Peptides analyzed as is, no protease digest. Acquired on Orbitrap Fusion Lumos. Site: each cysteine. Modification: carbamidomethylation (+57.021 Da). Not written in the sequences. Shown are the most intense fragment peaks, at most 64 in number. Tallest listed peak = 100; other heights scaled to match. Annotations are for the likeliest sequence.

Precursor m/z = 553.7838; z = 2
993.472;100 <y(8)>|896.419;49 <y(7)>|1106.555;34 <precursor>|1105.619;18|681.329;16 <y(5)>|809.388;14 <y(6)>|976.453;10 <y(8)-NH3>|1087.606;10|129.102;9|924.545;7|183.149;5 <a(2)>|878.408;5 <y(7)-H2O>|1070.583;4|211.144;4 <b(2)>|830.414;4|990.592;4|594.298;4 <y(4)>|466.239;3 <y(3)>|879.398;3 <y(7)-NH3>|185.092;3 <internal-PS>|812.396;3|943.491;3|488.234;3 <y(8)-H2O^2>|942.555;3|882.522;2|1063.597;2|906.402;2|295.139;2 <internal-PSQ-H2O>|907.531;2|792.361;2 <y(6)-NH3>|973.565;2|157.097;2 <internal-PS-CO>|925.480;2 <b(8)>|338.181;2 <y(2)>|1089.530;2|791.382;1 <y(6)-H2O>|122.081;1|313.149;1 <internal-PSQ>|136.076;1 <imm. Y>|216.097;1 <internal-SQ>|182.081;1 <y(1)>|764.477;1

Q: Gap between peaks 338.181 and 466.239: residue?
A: Delta = 128.058; match: glutamine (Q) (residue mass 128.059).

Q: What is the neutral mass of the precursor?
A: Using (m/z − 1.00728) × 2, the mass is 1105.553 Da.

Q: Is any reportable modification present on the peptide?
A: No, nothing to report.

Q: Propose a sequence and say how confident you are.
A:
* LPSQSQQRY, almost certain, 99%

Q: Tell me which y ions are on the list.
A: y1, y2, y3, y4, y5, y6, y7 and y8.

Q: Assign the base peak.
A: For m/z 993.472, the assignment is y(8): the last 8 residues (PSQSQQRY), charge 1+.

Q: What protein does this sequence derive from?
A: AT-rich interactive domain-containing protein 1B (ARID1B, Q8NFD5, Homo sapiens), residues 700 to 708.

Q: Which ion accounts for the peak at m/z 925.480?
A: m/z 925.480, ion b(8), the first 8 residues (LPSQSQQR), charge 1+.